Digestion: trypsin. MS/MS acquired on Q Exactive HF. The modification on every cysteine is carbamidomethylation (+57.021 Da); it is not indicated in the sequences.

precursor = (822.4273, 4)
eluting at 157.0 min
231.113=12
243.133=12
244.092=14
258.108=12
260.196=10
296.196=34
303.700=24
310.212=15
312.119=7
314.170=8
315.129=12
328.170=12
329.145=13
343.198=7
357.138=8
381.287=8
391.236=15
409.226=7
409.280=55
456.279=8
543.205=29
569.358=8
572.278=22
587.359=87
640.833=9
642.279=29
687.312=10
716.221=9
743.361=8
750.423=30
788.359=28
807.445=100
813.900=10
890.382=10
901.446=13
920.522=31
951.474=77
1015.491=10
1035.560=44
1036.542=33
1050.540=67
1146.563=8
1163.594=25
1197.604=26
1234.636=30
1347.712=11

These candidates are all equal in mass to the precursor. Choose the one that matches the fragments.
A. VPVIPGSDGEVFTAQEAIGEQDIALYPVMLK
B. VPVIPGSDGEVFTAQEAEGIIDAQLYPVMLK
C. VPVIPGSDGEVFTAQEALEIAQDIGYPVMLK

C; VPVIPGSDGEVFTAQEALEIAQDIGYPVMLK. Looking at matched b and y ions, we get 9 for A, 9 for B and 15 for C.

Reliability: 99%
Peak identities: 231.113 -> internal-VM, 243.133 -> internal-LE, 244.092 -> internal-QD, 258.108 -> internal-QE, 260.196 -> y2, 296.196 -> b3, 310.212 -> internal-PVI, 314.170 -> internal-EAL, 315.129 -> internal-AQD, 328.170 -> internal-PVM, 329.145 -> internal-AQE, 357.138 -> internal-PGSD, 381.287 -> a4, 391.236 -> y3, 409.280 -> b4, 543.205 -> internal-PGSDGE, 587.359 -> y5, 750.423 -> y6, 807.445 -> y7, 920.522 -> y8, 951.474 -> b10, 1035.560 -> y9, 1036.542 -> y19-H2O 2+, 1050.540 -> b11, 1163.594 -> y10, 1197.604 -> b12, 1234.636 -> y11, 1347.712 -> y12